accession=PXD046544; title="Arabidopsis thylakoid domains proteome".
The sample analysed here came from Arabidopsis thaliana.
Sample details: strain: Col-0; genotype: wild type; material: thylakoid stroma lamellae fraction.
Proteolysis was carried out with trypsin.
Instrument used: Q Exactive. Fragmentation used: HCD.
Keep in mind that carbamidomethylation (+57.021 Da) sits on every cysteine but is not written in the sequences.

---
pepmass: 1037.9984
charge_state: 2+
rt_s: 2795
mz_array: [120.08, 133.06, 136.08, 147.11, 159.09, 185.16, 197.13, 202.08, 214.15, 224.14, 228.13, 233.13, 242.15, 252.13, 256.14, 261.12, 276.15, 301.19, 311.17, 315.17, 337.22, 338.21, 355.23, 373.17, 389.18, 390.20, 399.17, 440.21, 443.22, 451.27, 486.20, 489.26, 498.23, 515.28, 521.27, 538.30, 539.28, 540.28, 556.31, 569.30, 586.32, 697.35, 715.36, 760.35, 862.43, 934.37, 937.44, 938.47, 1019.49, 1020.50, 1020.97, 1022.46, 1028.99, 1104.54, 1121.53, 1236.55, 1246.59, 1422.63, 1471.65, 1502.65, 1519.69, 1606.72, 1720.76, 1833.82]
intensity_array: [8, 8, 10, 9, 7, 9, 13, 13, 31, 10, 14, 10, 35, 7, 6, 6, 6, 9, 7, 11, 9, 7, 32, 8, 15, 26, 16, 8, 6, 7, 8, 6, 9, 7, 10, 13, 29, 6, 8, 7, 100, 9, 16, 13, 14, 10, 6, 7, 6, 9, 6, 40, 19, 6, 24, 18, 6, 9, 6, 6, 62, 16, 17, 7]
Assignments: 147.11: y1 +K, 276.15: y2 +E, 390.20: y3 +N, 489.26: y4 +V, 586.32: y5 +P, 715.36: y6 +E, 862.43: y7 +F, 1022.46: y8 +C, 1121.53: y9 +V, 1236.55: y10 +D, 1422.63: y11 +W, 1519.69: y12 +P, 760.35: y12++, 1606.72: y13 +S, 1720.76: y14 +N, 242.15: b2 +QL, 355.23: b3 +L, 556.31: b5 +NS, 373.17: y3-NH3, 569.30: y5-NH3, 697.35: y6-H2O, 1502.65: y12-NH3, 224.14: b2-H2O, 337.22: b3-H2O, 338.21: b3-NH3, 451.27: b4-H2O, 538.30: b5-H2O, 539.28: b5-NH3, 937.44: b8-NH3, 1471.65: b12-H2O, 214.15: a2, 1028.99: precursor-H2O++, 197.13: int. PV, 202.08: int. NS, 228.13: int. LN, 311.17: int. PVN, 315.17: int. LNS, 399.17: int. PWD, 440.21: int. EPVN, 486.20: int. SPWD, 498.23: int. PWDV, 120.08: imm. F, 159.09: imm. W
Top candidate: QLLNSPWDVCFEPVNEK (0.99)
Modifications: only the fixed ones
Precursor error: -0.4 ppm
Intensity explained: 82%
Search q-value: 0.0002
Precursor neutral mass: 2073.982 Da
Residues the ladder does not order: Q1-L2